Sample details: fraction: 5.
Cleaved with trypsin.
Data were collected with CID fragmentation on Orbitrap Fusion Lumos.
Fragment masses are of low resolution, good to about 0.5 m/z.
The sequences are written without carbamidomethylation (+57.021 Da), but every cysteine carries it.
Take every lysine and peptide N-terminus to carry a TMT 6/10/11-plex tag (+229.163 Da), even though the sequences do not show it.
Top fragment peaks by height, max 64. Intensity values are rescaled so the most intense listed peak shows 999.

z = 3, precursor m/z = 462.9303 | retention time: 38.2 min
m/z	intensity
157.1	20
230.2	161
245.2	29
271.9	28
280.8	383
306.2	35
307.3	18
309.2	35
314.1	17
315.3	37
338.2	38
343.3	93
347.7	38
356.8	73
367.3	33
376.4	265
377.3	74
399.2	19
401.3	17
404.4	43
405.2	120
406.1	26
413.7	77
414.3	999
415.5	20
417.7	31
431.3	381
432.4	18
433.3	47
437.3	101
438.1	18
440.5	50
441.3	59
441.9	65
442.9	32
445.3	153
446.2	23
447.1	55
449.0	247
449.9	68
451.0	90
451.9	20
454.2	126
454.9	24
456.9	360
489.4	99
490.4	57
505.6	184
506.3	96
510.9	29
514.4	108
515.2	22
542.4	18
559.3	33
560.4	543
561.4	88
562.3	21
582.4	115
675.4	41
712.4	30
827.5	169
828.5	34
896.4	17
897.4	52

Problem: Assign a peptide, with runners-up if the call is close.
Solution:
#1 HFPTDPSK (prob. 99%)

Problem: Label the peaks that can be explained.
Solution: 414.3 = b5++, 560.4 = y3, 280.8 = y3++, 456.9 = prec-H2O+++, 376.4 = y1, 827.5 = b5, 445.3 = y2-H2O, 405.2 = b5-H2O++, 514.4 = b2, 437.3 = y6++, 506.3 = b7++, 561.4 = y3 isotope, 377.3 = y1 isotope, 356.8 = b4++, 675.4 = y4, 338.2 = y4++, 828.5 = b5 isotope, 367.3 = b1, 712.4 = b4, 510.9 = y7++, 446.2 = y2-H2O isotope, 515.2 = b2 isotope